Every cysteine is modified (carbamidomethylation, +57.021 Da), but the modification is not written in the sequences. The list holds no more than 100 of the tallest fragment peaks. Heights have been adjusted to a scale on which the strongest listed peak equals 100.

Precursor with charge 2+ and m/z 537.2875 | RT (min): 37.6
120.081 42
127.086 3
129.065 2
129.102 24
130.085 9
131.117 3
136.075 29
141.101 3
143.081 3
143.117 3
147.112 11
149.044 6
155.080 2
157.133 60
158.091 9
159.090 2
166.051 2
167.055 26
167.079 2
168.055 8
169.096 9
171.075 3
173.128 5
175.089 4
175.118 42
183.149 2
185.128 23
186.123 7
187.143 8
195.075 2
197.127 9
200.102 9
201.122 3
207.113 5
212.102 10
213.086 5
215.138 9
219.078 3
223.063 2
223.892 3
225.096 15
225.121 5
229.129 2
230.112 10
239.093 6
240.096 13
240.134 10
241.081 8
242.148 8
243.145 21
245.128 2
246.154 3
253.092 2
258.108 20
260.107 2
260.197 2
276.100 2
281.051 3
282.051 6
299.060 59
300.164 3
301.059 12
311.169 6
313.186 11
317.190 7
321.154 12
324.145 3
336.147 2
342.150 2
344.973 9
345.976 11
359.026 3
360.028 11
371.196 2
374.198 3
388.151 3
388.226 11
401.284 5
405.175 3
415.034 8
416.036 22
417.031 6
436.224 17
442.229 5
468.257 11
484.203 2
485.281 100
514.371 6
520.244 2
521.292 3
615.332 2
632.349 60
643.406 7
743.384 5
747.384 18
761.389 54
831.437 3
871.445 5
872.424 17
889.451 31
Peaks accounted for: y5 485.281; y6 632.349; a2 157.133; y7 761.389; y1 175.118; F immonium 120.081; y8 889.451; b2 185.128; y5++ 243.145; internal-QE 258.108; y8-NH3 872.424; y8-H2O++ 436.224; internal-QE-H2O 240.096; b3 313.186; y5-NH3 468.257; y4 388.226; internal-PAA 240.134; internal-QE-CO 230.112; y1-NH3 158.091; internal-PA 169.096; internal-LQ 242.148; y3 317.190; internal-PAAA 311.169; y7-H2O 743.384; y8-H2O 871.445; b4 442.229; internal-QEF 405.175; y2 246.154; internal-PA-CO 141.101; y3-NH3 300.164; internal-AA 143.081; y6-NH3 615.332; y2-NH3 229.129; internal-FP 245.128
Ranked matches:
1) ALQEFPAAAR (prob. 0.99)
PTMs: none
Theoretical neutral mass: 1072.5665 Da
Error: -5.7 ppm
Share of listed intensity explained: 56%
Bonds covered: 8 of 9
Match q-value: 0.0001
Residues whose order the peaks leave open: A1-L2

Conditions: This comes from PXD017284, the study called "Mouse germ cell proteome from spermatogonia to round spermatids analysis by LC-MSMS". The biological source of the sample is Mus musculus. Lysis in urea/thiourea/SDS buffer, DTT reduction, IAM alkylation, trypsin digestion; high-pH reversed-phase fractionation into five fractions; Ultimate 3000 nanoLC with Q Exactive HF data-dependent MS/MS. Conditions of this sample: material: male germ cells; fraction: fraction 2. Protease used: trypsin. Setup: Q Exactive HF, HCD.